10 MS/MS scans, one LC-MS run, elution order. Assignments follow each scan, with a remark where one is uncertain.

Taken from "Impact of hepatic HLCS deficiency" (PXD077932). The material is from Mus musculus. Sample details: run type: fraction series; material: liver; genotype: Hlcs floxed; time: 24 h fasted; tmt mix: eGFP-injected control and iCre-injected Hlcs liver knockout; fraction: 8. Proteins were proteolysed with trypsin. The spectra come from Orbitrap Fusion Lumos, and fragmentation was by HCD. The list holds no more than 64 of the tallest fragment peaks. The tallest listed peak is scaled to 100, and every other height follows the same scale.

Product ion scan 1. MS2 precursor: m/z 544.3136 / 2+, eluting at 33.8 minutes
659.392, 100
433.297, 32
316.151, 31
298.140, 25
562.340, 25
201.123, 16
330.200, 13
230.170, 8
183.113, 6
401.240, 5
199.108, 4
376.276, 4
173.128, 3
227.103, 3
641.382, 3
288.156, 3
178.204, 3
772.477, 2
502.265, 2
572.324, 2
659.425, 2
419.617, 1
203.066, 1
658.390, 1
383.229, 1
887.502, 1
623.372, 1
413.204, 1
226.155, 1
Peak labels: [(376.276, "y1"), (433.297, "y2"), (562.340, "y3"), (659.392, "y4"), (330.200, "y4 2+"), (772.477, "y5"), (887.502, "y6"), (201.123, "b2"), (316.151, "b3"), (641.382, "y4-H2O"), (183.113, "b2-H2O"), (298.140, "b3-H2O"), (173.128, "a2"), (288.156, "a3"), (199.108, "internal PE-CO"), (203.066, "internal SD"), (227.103, "internal PE"), (413.204, "internal SDIP"), (230.170, "intact tag")]
Matches:
1. LSDIPEGK(+229.16)	99%
Mods: a TMT 6/10/11-plex tag on K8
Theoretical neutral mass: 1086.6124 Da
Matched intensity: 94%
Organism: Mus musculus
Order not shown by the fragments: L1-S2

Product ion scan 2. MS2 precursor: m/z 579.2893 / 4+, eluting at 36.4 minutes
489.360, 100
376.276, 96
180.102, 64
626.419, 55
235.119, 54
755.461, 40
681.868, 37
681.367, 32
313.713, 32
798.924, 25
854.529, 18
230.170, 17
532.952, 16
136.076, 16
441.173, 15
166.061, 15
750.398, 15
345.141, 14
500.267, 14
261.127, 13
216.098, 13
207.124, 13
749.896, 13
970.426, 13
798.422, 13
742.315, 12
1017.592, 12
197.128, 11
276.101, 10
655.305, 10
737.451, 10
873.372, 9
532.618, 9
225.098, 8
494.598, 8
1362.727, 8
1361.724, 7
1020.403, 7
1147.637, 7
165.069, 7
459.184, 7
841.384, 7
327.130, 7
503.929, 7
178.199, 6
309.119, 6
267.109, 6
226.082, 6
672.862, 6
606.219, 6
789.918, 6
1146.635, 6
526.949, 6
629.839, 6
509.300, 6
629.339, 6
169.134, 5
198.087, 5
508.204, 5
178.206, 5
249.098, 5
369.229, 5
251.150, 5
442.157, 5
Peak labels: [(376.276, "y1"), (489.360, "y2"), (626.419, "y3"), (313.713, "y3 2+"), (755.461, "y4"), (854.529, "y5"), (1017.592, "y6"), (509.300, "y6 2+"), (1146.635, "y7"), (1361.724, "y9"), (681.367, "y9 2+"), (749.896, "y10 2+"), (500.267, "y10 3+"), (798.422, "y11 2+"), (532.618, "y11 3+"), (261.127, "b2"), (737.451, "y4-H2O"), (369.229, "y4-H2O 2+"), (629.339, "y8-NH3 2+"), (197.128, "b2-CH4SO"), (655.305, "b6-CH4SO"), (198.087, "internal NT-H2O"), (207.124, "internal PH-CO"), (216.098, "internal NT"), (225.098, "internal HS"), (235.119, "internal PH"), (249.098, "internal EH-H2O"), (251.150, "internal HL"), (267.109, "internal EH"), (276.101, "internal M(+15.99)Q"), (327.130, "internal SQE-H2O"), (345.141, "internal SQE"), (459.184, "internal QNTD"), (508.204, "internal SQEY"), (742.315, "internal PHSQEY"), (136.076, "imm. Y"), (230.170, "intact tag"), (532.952, "y11 3+ isotope"), (629.839, "y8-NH3 2+ isotope"), (681.868, "y9 2+ isotope"), (750.398, "y10 2+ isotope"), (1147.637, "y7 isotope"), (1362.727, "y9 isotope")]
Matches:
1. IM(+15.99)QNTDPHSQEYVEHLK(+229.16)	99%
Mods: oxidation on M2 and a TMT 6/10/11-plex tag on K17
Theoretical neutral mass: 2313.1262 Da
Matched intensity: 77%
Organism: Mus musculus
Order not shown by the fragments: I1-M2, Q3-D6, S9-Q10

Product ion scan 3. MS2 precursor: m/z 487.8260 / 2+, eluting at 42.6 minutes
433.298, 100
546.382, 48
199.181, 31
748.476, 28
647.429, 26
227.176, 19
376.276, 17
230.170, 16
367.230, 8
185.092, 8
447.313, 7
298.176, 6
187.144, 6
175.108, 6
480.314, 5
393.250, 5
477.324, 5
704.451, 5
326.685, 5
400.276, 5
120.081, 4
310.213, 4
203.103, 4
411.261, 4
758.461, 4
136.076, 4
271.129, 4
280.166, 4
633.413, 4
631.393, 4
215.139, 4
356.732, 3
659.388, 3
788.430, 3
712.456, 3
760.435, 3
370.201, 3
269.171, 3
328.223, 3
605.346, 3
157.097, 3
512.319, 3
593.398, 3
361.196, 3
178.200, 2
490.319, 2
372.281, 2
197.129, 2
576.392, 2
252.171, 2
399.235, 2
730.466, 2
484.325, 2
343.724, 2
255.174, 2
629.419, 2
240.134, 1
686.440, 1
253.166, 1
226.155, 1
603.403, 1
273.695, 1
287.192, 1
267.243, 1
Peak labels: [(376.276, "y1"), (433.298, "y2"), (546.382, "y3"), (647.429, "y4"), (748.476, "y5"), (227.176, "b2"), (328.223, "b3"), (629.419, "y4-H2O"), (730.466, "y5-H2O"), (310.213, "b3-H2O"), (411.261, "b4-H2O"), (199.181, "a2"), (175.108, "internal TT-CO"), (185.092, "internal TT-H2O"), (187.144, "internal LT-CO"), (197.129, "internal LT-H2O"), (203.103, "internal TT"), (215.139, "internal LT"), (230.170, "intact tag")]
Matches:
1. LLTTIGK(+229.16)	98%
Mods: a TMT 6/10/11-plex tag on K7
Theoretical neutral mass: 973.6375 Da
Matched intensity: 70%
Order not shown by the fragments: none

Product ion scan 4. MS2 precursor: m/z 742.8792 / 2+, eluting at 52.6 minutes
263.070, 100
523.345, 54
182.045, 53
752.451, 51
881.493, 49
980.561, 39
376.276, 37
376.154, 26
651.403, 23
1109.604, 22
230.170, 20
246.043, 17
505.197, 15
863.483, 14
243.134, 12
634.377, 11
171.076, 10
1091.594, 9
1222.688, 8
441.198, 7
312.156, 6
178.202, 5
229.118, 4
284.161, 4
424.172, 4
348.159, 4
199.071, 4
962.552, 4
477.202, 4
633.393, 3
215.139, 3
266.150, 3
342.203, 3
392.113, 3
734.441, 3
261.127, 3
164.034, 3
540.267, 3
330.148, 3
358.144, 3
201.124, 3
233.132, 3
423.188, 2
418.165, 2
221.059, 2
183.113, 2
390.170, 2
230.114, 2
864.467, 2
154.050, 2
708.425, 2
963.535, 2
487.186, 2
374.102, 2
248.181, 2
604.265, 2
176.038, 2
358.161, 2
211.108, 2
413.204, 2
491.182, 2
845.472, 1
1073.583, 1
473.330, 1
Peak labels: [(376.276, "y1"), (523.345, "y2"), (651.403, "y3"), (752.451, "y4"), (881.493, "y5"), (980.561, "y6"), (1109.604, "y7"), (1222.688, "y8"), (263.070, "b2"), (376.154, "b3"), (505.197, "b4"), (604.265, "b5"), (633.393, "y3-H2O"), (634.377, "y3-NH3"), (734.441, "y4-H2O"), (863.483, "y5-H2O"), (864.467, "y5-NH3"), (962.552, "y6-H2O"), (963.535, "y6-NH3"), (1091.594, "y7-H2O"), (199.071, "b2-CH4SO"), (312.156, "b3-CH4SO"), (358.144, "b3-H2O"), (441.198, "b4-CH4SO"), (487.186, "b4-H2O"), (540.267, "b5-CH4SO"), (348.159, "a3"), (477.202, "a4"), (201.124, "internal EV-CO"), (211.108, "internal EV-H2O"), (215.139, "internal IE-CO"), (229.118, "internal EV"), (230.114, "internal TQ"), (233.132, "internal M(+15.99)I-CO"), (243.134, "internal IE"), (261.127, "internal M(+15.99)I"), (342.203, "internal IEV"), (358.161, "internal EVE"), (390.170, "internal M(+15.99)IE"), (230.170, "intact tag")]
Matches:
1. DM(+15.99)IEVETQFK(+229.16)	99%
Mods: oxidation on M2 and a TMT 6/10/11-plex tag on K10
Theoretical neutral mass: 1483.7431 Da
Matched intensity: 81%
Organism: Mus musculus
Order not shown by the fragments: D1-M2

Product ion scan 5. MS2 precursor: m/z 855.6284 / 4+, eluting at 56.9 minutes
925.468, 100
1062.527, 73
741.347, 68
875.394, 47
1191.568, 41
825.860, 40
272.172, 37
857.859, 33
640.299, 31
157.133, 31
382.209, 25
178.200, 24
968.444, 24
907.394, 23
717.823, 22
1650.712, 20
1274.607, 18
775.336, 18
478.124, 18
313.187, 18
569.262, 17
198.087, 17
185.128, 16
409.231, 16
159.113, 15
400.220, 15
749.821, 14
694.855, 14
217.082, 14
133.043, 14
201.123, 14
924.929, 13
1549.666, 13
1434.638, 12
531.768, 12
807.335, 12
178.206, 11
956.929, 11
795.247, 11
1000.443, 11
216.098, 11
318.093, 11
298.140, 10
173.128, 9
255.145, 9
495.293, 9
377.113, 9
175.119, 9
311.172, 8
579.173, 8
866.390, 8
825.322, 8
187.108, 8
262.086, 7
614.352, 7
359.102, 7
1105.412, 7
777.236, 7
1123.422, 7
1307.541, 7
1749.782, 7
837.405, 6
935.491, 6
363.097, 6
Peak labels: [(175.119, "y1"), (272.172, "y2"), (409.231, "y3"), (569.262, "y4"), (640.299, "y5"), (741.347, "y6"), (925.468, "y8"), (1062.527, "y9"), (531.768, "y9 2+"), (1191.568, "y10"), (749.821, "y12 2+"), (807.335, "y13 2+"), (857.859, "y14 2+"), (907.394, "y15 2+"), (956.929, "y16 2+"), (1000.443, "y17 2+"), (185.128, "b2"), (313.187, "b3"), (400.220, "b4"), (614.352, "b6"), (1307.541, "b12"), (255.145, "y2-NH3"), (837.405, "y7-NH3"), (1274.607, "y11-CH4SO"), (1434.638, "y12-CH4SO"), (717.823, "y12-CH4SO 2+"), (1549.666, "y13-CH4SO"), (775.336, "y13-CH4SO 2+"), (1650.712, "y14-CH4SO"), (825.860, "y14-CH4SO 2+"), (1749.782, "y15-CH4SO"), (875.394, "y15-CH4SO 2+"), (924.929, "y16-CH4SO 2+"), (968.444, "y17-CH4SO 2+"), (382.209, "b4-H2O"), (495.293, "b5-H2O"), (157.133, "a2"), (159.113, "internal SV-CO"), (173.128, "internal SL-CO"), (187.108, "internal SV"), (198.087, "internal QS-H2O"), (201.123, "internal SL"), (216.098, "internal QS"), (217.082, "internal TD"), (262.086, "internal TC(+57.02)"), (318.093, "internal SDD"), (359.102, "internal DTC(+57.02)-H2O"), (363.097, "internal C(+57.02)SD"), (377.113, "internal DTC(+57.02)"), (478.124, "internal C(+57.02)SDD"), (133.043, "imm. C(cam)")]
Matches:
1. AIQSLTDTC(+57.02)SDDLSVVTDC(+57.02)M(+15.99)EHALTAC(+57.02)HPR	99%
Mods: carbamidomethylation on C9, carbamidomethylation on C19, oxidation on M20 and carbamidomethylation on C27
Theoretical neutral mass: 3418.4898 Da
Matched intensity: 89%
Organism: Mus musculus
Order not shown by the fragments: A1-I2, L5-T6, D7-D12, C19-M20, A23-L24

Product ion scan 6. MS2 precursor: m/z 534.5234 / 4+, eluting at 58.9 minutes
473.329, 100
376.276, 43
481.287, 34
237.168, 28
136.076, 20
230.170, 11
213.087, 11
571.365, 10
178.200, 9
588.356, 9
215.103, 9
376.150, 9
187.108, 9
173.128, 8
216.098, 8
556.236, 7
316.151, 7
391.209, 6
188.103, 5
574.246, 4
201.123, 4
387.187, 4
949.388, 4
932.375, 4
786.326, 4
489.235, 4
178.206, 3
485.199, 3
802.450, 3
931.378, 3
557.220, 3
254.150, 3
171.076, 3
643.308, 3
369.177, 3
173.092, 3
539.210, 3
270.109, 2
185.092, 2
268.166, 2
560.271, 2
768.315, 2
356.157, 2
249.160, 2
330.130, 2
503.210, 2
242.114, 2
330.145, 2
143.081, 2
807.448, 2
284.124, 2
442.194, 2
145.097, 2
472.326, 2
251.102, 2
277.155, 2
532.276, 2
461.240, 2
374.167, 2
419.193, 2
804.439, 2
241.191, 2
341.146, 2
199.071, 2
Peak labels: [(376.276, "y1"), (473.329, "y2"), (237.168, "y2 2+"), (588.356, "y3"), (802.450, "y5"), (216.098, "b2"), (374.167, "b4"), (503.210, "b5"), (574.246, "b6"), (786.326, "b8"), (949.388, "b9"), (199.071, "b2-NH3"), (356.157, "b4-H2O"), (485.199, "b5-H2O"), (556.236, "b6-H2O"), (557.220, "b6-NH3"), (768.315, "b8-H2O"), (931.378, "b9-H2O"), (188.103, "a2"), (145.097, "internal AT-CO"), (173.092, "internal AT"), (173.128, "internal TV-CO"), (185.092, "internal PD-CO"), (187.108, "internal VD-CO"), (201.123, "internal TV"), (213.087, "internal PD"), (215.103, "internal VD"), (249.160, "internal YL-CO"), (277.155, "internal YL"), (284.124, "internal APD"), (316.151, "internal TVD"), (330.130, "internal DVD"), (376.150, "internal PDY"), (387.187, "internal ATVD"), (489.235, "internal PDYL"), (560.271, "internal PDYLA"), (136.076, "imm. Y"), (230.170, "intact tag"), (932.375, "b9-H2O isotope")]
Matches:
1. NTGTEAPDYLATVDVDPK(+229.16)	99%
Mods: a TMT 6/10/11-plex tag on K18
Theoretical neutral mass: 2134.0633 Da
Matched intensity: 77%
Order not shown by the fragments: N1-T2, G3-T4, P7-D8, L10-V13, D14-V15

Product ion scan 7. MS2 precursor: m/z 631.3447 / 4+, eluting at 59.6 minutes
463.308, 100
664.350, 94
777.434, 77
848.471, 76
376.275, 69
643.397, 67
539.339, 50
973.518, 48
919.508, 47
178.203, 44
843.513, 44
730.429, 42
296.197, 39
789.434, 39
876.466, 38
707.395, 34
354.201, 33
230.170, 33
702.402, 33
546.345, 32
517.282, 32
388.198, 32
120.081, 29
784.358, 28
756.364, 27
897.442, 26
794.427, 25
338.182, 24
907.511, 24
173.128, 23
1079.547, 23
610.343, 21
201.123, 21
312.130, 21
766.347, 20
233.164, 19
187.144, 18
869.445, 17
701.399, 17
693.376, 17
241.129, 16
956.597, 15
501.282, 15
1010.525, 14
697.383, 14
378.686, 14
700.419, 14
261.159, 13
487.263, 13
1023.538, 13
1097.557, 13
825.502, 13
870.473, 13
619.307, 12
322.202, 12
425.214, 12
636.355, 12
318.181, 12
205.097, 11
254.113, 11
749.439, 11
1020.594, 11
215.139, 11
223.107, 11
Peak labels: [(376.275, "y1"), (907.511, "y6"), (201.123, "b2"), (870.473, "b8"), (707.395, "b11 2+"), (702.402, "y4-NH3"), (843.513, "y6-CH4SO"), (789.434, "y10-H2O 2+"), (296.197, "b3-H2O"), (173.128, "a2"), (230.170, "intact tag")]
Matches:
1. LSISTPDRGK(+229.16)EDSSTPVM(+15.99)K(+229.16)	60%

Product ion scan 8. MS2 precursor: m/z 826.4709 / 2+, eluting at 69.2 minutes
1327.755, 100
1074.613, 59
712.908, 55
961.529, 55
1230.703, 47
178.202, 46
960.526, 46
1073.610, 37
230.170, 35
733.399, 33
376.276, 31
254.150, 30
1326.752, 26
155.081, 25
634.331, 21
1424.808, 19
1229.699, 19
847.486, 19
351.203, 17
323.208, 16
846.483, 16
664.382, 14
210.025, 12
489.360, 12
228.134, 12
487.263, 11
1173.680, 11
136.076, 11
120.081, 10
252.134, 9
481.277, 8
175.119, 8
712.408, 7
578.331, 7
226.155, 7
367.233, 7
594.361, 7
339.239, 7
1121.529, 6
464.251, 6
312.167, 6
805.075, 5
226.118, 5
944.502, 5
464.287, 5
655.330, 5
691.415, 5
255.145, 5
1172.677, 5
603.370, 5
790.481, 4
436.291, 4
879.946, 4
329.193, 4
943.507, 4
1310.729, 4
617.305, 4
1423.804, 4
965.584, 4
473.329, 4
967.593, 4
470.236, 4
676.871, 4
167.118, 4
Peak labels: [(175.119, "y1"), (634.331, "y5"), (733.399, "y6"), (960.526, "y8"), (367.233, "b1"), (594.361, "b3"), (691.415, "b4"), (790.481, "b5"), (617.305, "y5-NH3"), (943.507, "y8-NH3"), (339.239, "a1"), (230.170, "intact tag"), (961.529, "y8 isotope")]
Matches:
1. (+229.16)-HRAPVQVTDSRR at M+1	55%

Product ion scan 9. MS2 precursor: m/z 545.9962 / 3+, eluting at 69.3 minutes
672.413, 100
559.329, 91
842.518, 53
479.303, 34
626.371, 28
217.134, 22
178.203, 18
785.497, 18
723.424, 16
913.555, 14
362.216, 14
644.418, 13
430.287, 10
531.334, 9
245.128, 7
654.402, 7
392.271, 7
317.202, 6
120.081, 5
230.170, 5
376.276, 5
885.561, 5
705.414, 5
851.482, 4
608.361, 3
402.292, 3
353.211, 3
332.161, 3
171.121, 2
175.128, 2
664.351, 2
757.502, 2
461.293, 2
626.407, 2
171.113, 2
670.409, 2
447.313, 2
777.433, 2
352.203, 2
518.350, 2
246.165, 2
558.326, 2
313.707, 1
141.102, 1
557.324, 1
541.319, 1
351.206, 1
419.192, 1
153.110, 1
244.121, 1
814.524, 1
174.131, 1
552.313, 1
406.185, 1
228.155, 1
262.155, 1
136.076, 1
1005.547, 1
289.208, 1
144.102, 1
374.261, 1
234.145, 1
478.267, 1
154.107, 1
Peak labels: -
Matches: unidentified

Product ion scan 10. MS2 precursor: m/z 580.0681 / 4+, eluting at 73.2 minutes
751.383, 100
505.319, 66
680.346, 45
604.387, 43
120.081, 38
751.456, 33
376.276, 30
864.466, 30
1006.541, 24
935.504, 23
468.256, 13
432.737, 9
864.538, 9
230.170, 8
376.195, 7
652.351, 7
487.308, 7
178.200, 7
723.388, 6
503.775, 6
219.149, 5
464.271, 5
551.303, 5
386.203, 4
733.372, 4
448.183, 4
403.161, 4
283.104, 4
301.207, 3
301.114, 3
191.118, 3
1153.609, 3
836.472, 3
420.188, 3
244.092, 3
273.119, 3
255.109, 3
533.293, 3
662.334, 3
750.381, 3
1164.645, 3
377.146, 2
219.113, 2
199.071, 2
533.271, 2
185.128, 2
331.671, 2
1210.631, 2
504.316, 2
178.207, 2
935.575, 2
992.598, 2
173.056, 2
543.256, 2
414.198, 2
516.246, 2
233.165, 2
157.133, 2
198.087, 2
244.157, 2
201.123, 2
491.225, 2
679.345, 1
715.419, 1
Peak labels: [(376.276, "y1"), (505.319, "y2"), (604.387, "y3"), (751.456, "y4"), (864.538, "y5"), (935.575, "y6"), (992.598, "y7"), (1164.645, "y9"), (301.207, "b1"), (464.271, "b2"), (551.303, "b3"), (680.346, "b4"), (751.383, "b5"), (864.466, "b6"), (935.504, "b7"), (1006.541, "b8"), (1153.609, "b9"), (1210.631, "b10"), (487.308, "y2-H2O"), (244.157, "y2-H2O 2+"), (533.293, "b3-H2O"), (662.334, "b4-H2O"), (733.372, "b5-H2O"), (652.351, "a4"), (723.388, "a5"), (836.472, "a6"), (157.133, "internal AL-CO"), (173.056, "internal GN(+0.98)"), (185.128, "internal AL"), (191.118, "internal AF-CO"), (219.113, "internal AF"), (244.092, "internal N(+0.98)GA"), (301.114, "internal GN(+0.98)GA"), (377.146, "internal FGN(+0.98)G"), (120.081, "imm. F"), (230.170, "intact tag")]
Matches:
1. (+229.16)-AYSEALAAFGN(+0.98)GALFVEK(+229.16)	98%
Mods: a TMT 6/10/11-plex tag on the N-terminus, deamidation on N11 and a TMT 6/10/11-plex tag on K18
Theoretical neutral mass: 2316.2407 Da
Matched intensity: 84%
Order not shown by the fragments: none